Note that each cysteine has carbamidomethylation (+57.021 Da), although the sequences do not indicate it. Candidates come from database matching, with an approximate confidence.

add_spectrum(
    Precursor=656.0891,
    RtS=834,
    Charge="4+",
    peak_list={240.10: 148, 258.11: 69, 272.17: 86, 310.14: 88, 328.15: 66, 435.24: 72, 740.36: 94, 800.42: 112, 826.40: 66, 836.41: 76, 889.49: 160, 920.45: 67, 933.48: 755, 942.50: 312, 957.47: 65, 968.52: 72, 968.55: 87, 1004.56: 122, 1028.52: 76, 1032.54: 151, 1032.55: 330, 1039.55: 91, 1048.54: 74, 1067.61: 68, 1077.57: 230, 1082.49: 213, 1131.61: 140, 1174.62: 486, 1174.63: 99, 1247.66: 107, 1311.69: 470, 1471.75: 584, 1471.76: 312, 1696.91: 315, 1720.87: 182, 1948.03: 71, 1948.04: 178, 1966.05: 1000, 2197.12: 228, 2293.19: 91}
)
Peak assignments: 889.49 is y8, 1077.57 is y10, 1174.63 is y11, 1471.76 is y14, 800.42 is y15^2, 1696.91 is y16, 1966.05 is y19, 2293.19 is y22, 258.11 is b2, 1948.04 is y19-H2O, 1039.55 is y20-NH3^2, 240.10 is b2-H2O, 310.14 is internal-PTE-H2O, 328.15 is internal-PTE
Interpretation: EQAPTEPATPKPEAPSTSGEKIEVK (confidence 0.90)
Theoretical neutral mass: 2620.3232 Da
Error: +1.6 ppm
Intensity explained: 37%
Protein: Uncharacterized protein (CHLRE_12g501550v5, A0A2K3D376)
Location: 35-59
Protein's organism: Chlamydomonas reinhardtii
Termini: one end was not made by the enzyme

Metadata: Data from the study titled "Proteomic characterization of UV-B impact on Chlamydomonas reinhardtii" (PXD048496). Origin (species): Chlamydomonas reinhardtii. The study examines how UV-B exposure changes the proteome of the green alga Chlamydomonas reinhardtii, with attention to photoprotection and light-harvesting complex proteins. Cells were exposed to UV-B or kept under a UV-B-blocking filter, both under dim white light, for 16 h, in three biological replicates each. Sample details: material: cells, membrane-enriched pellet; treatment: control (UV-B blocked); time: 16 h; medium: High Salt Medium. The proteins underwent trypsin digestion. Instrument of acquisition: Q Exactive HF.